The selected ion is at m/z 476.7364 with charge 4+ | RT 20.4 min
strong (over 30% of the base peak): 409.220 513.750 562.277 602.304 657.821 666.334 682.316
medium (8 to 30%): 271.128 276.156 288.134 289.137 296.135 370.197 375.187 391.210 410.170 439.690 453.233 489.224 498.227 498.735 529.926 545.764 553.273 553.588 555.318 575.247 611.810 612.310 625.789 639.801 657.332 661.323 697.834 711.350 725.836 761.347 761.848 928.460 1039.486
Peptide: no peptide assigned
Neutral mass: 1902.916 Da

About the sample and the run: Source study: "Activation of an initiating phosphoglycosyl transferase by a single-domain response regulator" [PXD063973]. Sample from Myxococcus xanthus DK 1622. Recorded for this sample: strain: DK1622 background; material: cells. The peptides come from proteins digested with trypsin. Fragmentation: HCD; instrument: Orbitrap Exploris 480.